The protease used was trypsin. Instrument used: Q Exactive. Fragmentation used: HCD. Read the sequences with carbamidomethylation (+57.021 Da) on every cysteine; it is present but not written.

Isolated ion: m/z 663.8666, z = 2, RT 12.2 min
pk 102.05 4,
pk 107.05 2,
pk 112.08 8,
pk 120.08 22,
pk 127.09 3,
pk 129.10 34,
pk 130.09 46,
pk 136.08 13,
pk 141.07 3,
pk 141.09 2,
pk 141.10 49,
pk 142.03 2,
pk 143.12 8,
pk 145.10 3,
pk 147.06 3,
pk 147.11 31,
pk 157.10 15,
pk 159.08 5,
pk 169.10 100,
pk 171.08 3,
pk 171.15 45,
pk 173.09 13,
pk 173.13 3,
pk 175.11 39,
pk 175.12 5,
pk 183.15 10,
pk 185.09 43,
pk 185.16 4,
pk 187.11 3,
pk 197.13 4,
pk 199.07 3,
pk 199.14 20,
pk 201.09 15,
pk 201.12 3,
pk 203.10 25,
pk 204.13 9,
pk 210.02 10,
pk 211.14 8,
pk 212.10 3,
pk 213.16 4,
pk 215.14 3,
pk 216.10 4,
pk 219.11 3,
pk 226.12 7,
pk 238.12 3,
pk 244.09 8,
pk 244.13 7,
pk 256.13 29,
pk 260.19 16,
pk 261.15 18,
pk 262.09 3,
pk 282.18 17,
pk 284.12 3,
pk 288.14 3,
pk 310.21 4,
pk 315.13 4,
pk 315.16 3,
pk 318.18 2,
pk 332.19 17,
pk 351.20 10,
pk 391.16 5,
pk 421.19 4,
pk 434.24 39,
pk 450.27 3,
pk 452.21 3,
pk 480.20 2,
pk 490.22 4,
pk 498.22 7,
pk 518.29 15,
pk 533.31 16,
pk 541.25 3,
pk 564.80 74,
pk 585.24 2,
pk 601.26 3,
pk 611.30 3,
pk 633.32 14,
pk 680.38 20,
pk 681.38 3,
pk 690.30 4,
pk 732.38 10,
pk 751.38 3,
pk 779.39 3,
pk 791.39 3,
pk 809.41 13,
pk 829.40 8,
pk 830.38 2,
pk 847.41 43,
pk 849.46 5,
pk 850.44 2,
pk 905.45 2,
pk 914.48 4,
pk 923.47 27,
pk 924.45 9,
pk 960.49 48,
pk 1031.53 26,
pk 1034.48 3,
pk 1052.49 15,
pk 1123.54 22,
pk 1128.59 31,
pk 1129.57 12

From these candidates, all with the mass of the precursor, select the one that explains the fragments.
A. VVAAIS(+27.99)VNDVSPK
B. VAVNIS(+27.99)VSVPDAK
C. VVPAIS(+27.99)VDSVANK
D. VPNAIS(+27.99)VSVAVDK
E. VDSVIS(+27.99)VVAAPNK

(C)

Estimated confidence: high, 90%
Explained peaks:
  147.11 y1
  261.15 y2
  332.19 y3
  518.29 y5
  633.32 y6
  732.38 y7
  847.41 y8
  960.49 y9
  1031.53 y10
  1128.59 y11
  564.80 y11^2
  199.14 b2
  129.10 y1-H2O
  130.09 y1-NH3
  244.13 y2-NH3
  315.16 y3-NH3
  829.40 y8-H2O
  830.38 y8-NH3
  171.15 a2
  282.18 internal PAI
  611.30 internal PAIS(+27.99)VD